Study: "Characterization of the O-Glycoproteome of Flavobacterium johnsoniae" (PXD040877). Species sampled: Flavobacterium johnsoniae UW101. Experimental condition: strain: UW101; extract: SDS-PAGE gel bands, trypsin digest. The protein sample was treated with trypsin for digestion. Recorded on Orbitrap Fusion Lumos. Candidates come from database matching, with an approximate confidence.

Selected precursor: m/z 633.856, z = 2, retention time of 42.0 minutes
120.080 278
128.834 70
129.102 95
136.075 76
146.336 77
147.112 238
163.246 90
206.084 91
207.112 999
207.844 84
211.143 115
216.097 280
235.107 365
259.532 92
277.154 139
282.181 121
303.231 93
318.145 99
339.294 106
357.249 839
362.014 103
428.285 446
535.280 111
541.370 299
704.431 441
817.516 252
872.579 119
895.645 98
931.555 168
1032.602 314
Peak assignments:
147.112	y1
357.249	y3
428.285	y4
541.370	y5
704.431	y6
817.516	y7
931.555	y8
1032.602	y9
235.107	b2
129.102	y1-H2O
318.145	b3-H2O
207.112	a2
211.143	int(PI)
216.097	int(TN)
277.154	int(LY)
282.181	int(IAP)
120.080	imm(F)
136.075	imm(Y)
Leading candidate: SFTNLYIAPIK, near certain, 99%
Mods: none; Elemental formula: C61H95N13O16; Matched intensity: 83%; Bond coverage: 8 of 10; From protein: OmpA/MotB domain protein (Fjoh_3950, A5FCV5); Protein positions: 192-202; Protein's organism: Flavobacterium johnsoniae; Measured neutral mass: 1265.697 Da; Residues whose order the peaks leave open: S1-F2, P9-I10